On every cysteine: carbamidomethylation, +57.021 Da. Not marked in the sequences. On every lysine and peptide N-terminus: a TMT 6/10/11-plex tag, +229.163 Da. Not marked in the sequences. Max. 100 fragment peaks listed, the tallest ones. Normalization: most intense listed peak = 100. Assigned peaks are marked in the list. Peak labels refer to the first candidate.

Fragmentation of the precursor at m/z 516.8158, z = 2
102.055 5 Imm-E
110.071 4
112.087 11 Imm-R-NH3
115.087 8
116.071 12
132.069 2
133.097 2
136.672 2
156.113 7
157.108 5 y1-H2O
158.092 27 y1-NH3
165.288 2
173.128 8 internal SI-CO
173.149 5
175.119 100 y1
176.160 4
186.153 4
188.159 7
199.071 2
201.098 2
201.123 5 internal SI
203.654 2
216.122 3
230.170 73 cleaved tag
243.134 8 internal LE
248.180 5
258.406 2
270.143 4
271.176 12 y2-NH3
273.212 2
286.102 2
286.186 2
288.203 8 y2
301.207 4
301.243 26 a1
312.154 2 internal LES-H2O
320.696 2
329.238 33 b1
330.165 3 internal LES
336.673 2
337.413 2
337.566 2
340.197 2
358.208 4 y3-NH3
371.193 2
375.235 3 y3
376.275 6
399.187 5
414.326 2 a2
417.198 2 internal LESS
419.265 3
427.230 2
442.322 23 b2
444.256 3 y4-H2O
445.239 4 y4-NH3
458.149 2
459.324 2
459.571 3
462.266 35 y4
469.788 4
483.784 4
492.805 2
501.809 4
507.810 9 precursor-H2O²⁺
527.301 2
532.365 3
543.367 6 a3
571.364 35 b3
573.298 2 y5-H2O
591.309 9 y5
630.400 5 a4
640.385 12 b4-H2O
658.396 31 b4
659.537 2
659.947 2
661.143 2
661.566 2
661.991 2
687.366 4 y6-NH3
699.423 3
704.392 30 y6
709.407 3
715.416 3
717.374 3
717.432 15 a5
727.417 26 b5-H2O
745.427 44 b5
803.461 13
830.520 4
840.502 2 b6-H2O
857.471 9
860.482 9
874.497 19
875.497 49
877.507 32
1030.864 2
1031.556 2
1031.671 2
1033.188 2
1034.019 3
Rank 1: VLESSIR
Posterior probability: 0.99
Formula: C42[13C]4H82N11[15N]O14; Precursor error: -0.7 ppm; Bonds covered: 6 of 6; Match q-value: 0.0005; Protein: CCR4-NOT transcription complex subunit 1 (Cnot1, Q6ZQ08); Location: 1241-1247; Species: Mus musculus

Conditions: Organism of origin: Mus musculus. Sample conditions: material: primary lung fibroblasts; tmt channels: control, hypoosmotic, hyperosmotic, low temperature, high temperature (duplicates) mixed in one run. Digestion of the proteins employed trypsin. Recorded with HCD fragmentation (instrument: Q Exactive).